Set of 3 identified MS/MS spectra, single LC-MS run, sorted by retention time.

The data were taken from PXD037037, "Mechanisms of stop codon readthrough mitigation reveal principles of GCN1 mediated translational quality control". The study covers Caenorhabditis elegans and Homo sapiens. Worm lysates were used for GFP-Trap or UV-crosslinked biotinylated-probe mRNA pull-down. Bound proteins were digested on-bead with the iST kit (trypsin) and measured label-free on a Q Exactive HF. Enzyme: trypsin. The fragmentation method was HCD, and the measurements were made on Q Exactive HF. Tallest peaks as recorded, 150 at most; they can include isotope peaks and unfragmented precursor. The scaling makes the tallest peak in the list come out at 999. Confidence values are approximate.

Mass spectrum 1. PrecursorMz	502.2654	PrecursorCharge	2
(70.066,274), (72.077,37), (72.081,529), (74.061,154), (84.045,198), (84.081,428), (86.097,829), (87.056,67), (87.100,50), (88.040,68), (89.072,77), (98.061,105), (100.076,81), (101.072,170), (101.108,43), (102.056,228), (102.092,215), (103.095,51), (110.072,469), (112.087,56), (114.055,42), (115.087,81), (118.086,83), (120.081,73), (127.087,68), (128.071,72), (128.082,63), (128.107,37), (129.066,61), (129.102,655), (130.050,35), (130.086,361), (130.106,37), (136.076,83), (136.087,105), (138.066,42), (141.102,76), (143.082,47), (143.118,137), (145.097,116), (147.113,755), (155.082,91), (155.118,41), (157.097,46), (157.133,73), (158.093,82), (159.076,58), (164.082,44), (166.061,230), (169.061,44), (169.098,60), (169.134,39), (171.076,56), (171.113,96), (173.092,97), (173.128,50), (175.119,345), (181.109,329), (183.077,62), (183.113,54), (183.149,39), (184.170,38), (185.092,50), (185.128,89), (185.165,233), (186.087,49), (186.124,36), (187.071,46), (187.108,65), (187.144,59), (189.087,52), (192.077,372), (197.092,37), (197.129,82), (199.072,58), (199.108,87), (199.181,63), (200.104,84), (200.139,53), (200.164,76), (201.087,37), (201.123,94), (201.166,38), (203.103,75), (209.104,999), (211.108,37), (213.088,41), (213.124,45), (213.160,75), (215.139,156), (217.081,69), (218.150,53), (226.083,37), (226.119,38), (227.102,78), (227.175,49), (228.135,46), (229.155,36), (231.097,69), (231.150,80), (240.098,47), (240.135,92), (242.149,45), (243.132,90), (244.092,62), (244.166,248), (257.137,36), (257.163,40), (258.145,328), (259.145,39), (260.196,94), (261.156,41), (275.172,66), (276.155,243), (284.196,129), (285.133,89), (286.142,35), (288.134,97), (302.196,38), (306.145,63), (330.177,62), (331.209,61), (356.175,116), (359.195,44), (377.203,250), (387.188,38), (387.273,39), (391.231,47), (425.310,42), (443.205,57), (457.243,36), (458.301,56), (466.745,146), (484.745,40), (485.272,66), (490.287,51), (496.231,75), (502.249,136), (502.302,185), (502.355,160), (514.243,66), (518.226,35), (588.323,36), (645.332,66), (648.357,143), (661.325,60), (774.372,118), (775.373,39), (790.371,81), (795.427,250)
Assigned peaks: 147.11 y1 +K; 276.16 y2 +E; 377.20 y3 +T; 490.29 y4 +I; 648.36 y6 +SA; 795.43 y7 +F; 466.75 y8²⁺ +H; 209.10 b2 +AH; 356.18 b3 +F; 443.21 b4 +S; 514.24 b5 +A; 129.10 y1-H2O; 130.09 y1-NH3; 258.15 y2-H2O; 359.20 y3-H2O; 496.23 b5-H2O; 181.11 a2; 288.13 FSA-H2O internal; 306.15 FSA internal; 74.06 immonium T; 84.05 immonium E-H2O; 84.08 immonium K-NH3; 86.10 immonium L/I; 101.11 immonium K; 102.06 immonium E; 110.07 immonium H; 120.08 immonium F; 87.10 immonium L/I 13C; 130.11 y1-H2O 13C; 259.15 y2-H2O 13C
Peptide: AHFSAITEK - very high, 99%
Molecular formula: C45H70N12O14
Monoisotopic mass: 1002.5134 Da
Error: +2.8 ppm
Precursor neutral mass: 1002.516 Da

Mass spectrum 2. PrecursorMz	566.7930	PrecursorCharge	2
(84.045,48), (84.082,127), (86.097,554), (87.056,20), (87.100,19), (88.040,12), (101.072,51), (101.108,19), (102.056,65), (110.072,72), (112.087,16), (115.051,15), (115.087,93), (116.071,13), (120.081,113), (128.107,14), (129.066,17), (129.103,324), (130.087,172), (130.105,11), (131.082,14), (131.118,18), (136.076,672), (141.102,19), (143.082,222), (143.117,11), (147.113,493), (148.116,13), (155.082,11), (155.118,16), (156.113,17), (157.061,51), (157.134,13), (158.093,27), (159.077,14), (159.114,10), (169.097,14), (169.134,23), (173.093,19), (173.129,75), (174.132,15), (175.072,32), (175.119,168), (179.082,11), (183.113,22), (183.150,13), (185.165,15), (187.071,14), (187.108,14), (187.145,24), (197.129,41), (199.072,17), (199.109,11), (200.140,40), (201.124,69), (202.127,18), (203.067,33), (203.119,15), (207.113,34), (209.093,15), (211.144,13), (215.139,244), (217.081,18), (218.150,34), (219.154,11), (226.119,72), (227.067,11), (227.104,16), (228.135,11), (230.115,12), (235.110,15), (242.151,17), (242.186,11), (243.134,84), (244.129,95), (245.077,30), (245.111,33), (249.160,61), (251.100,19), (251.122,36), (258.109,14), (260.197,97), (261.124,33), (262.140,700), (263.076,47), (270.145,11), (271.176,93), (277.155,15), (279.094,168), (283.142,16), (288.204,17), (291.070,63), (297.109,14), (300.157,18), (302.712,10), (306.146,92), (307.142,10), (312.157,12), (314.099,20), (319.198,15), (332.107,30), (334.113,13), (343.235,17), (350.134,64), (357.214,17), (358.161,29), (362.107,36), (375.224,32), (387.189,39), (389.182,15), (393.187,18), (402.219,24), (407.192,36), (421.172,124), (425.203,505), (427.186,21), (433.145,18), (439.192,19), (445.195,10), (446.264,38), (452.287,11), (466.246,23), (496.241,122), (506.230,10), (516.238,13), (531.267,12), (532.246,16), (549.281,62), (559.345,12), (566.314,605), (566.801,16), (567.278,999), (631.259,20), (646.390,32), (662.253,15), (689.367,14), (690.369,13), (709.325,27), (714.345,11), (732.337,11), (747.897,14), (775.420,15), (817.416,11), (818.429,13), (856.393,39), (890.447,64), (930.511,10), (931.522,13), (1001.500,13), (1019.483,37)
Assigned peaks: 147.11 y1 +K; 260.20 y2 +I; 375.22 y3 +D; 446.26 y4 +A; 559.35 y5 +L; 775.42 y7 +ES; 890.45 y8 +D; 1019.48 y9 +E; 243.13 b2 +LE; 358.16 b3 +D; 129.10 y1-H2O; 130.09 y1-NH3; 242.19 y2-H2O; 357.21 y3-H2O; 215.14 a2; 300.16 LAD internal; 314.10 DES-H2O internal; 332.11 DES internal; 387.19 SLAD internal; 445.20 DESL internal; 84.05 immonium E-H2O; 84.08 immonium K-NH3; 86.10 immonium L/I; 88.04 immonium D; 101.11 immonium K; 102.06 immonium E; 87.10 immonium L/I 13C; 130.11 y1-H2O 13C; 148.12 y1 13C
Peptide: LEDESLADIK - very high, 99%
Molecular formula: C48H81N11O20
Monoisotopic mass: 1131.5659 Da
Error: +4.9 ppm
Precursor neutral mass: 1131.571 Da

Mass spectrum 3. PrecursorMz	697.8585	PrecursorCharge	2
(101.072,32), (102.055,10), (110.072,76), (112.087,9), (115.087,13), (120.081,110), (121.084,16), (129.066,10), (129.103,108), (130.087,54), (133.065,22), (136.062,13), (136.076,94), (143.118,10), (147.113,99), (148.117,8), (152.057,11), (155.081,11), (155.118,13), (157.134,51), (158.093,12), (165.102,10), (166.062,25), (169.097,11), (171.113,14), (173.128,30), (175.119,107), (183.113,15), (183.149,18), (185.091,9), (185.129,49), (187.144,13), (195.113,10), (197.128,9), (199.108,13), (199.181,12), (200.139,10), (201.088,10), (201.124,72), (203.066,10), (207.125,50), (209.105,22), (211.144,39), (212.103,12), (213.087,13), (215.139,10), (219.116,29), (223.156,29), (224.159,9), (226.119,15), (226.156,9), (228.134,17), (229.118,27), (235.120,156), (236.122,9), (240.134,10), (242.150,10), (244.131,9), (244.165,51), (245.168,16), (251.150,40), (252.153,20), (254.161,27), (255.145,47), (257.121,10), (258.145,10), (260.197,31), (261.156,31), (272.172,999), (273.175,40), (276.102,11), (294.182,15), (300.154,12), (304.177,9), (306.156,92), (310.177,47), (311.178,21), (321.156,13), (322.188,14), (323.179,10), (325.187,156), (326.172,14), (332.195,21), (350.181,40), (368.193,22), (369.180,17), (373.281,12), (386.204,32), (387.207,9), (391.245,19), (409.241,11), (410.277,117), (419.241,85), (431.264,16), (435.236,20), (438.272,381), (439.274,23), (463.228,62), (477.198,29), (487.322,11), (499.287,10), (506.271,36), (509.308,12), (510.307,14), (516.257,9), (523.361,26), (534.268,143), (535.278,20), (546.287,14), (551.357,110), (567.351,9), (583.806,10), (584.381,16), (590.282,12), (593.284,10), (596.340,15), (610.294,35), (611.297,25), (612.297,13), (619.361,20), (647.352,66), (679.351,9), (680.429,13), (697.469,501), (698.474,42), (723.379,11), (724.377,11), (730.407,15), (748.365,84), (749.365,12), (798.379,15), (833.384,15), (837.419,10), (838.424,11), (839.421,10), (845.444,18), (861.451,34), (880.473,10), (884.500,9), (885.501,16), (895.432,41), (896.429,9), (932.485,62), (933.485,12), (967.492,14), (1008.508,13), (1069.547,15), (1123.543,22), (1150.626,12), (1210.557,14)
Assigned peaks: 175.12 y1 +R; 272.17 y2 +P; 748.37 y6; 861.45 y7 +L; 932.49 y8 +A; 1069.55 y9 +H; 535.28 y9²⁺; 583.81 y10²⁺ +P; 229.12 b2 +DL; 326.17 b3 +P; 463.23 b4 +H; 534.27 b5 +A; 647.35 b6 +L; 1008.51 b9 +PYT; 1123.54 b10 +D; 158.09 y1-NH3; 254.16 y2-H2O; 255.15 y2-NH3; 516.26 b5-H2O; 201.12 a2; 435.24 a4; 506.27 a5; 619.36 a6; 306.16 PHA internal; 322.19 HAL internal; 419.24 LPHA internal; 477.20 PYTD internal; 110.07 immonium H; 112.09 immonium R-NH3; 136.08 immonium Y; 273.18 y2 13C; 749.37 y6 13C; 933.49 y8 13C
Peptide: DLPHALPYTDPR - very high, 99%
Molecular formula: C63H95N17O19
Monoisotopic mass: 1393.6990 Da
Error: +2.5 ppm
Precursor neutral mass: 1393.702 Da